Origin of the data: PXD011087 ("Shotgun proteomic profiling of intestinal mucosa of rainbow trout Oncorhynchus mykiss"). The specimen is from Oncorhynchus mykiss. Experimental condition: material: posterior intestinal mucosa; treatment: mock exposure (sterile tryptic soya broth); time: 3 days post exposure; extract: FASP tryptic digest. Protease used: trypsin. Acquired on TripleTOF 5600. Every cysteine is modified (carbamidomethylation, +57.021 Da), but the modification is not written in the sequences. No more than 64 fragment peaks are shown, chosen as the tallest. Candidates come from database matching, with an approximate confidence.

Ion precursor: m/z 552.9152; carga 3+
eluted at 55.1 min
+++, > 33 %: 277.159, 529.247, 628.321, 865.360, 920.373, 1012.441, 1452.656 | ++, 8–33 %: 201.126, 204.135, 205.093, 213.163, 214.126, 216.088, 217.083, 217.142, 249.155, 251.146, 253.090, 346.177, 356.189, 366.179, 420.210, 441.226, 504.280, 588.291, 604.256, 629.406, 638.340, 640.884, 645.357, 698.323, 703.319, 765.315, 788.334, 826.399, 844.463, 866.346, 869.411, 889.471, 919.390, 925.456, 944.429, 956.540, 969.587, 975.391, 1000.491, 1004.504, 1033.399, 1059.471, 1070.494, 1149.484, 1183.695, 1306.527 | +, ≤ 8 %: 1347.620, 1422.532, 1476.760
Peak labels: 205.09: b2 | 420.21: y4 | 441.23: int. GFVH | 698.32: y12++ | 865.36: y8 | 1012.44: y9 | 1149.48: y10 | 1306.53: b12-H2O | 1452.66: y13
First choice: GFGFVHFTDNDSADK, probability 0.90
PTMs: none; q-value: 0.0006; Precursor neutral mass: 1655.724 Da